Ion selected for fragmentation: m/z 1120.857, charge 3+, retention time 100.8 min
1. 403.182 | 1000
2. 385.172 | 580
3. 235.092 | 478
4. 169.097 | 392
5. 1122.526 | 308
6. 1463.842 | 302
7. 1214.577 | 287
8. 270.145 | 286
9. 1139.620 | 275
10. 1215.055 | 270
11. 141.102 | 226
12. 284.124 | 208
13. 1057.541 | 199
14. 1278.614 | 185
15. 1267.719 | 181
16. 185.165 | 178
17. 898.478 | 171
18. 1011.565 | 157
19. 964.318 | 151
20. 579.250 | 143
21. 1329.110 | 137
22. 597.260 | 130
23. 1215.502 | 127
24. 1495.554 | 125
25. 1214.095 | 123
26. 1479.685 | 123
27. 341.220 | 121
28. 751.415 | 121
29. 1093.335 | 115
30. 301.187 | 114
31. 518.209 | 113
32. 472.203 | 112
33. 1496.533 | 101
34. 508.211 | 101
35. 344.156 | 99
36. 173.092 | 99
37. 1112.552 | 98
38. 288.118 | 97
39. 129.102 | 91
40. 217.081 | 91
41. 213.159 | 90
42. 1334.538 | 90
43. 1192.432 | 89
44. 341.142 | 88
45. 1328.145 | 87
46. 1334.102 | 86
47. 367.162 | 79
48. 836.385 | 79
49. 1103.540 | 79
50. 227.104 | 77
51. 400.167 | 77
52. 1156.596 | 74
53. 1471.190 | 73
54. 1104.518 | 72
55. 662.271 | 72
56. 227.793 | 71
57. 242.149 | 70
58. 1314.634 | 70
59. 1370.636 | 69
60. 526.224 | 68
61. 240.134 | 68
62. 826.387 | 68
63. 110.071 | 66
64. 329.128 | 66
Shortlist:
1) VIQATTHFLQKPVPGFEEC[Carbamidomethyl]EDEVTSDPATD [0.90]
Elemental formula: C146H222N36O53S
From protein: Protein farnesyltransferase subunit beta (Fntb, Q8K2I1)
Residues: 408-437
Species: Mus musculus
Neutral mass: 3359.549 Da
Peak annotations: y2 = 235.092, y4 = 403.182, y5 = 518.209, b2 = 213.159, b3 = 341.220, b7 = 751.415, b8 = 898.478, b9 = 1011.565, b10 = 1139.620, b11 = 1267.719, b13 = 1463.842, b21 2+ = 1214.095, b22 2+ = 1278.614, b23 2+ = 1328.145, b26 2+ = 1479.685, y2-H2O = 217.081, y3-H2O = 288.118, y4-H2O = 385.172, b26-NH3 2+ = 1471.190, a2 = 185.165, internal PA-CO = 141.102, internal PA = 169.097, internal AT = 173.092, internal IQ = 242.149, internal PAT = 270.145, internal DPA = 284.124, imm H = 110.071

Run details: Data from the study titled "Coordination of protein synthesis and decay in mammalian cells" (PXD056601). This one is from Mus musculus. Digestion enzyme: trypsin. Spectra from Orbitrap Exploris 480, fragmentation method HCD.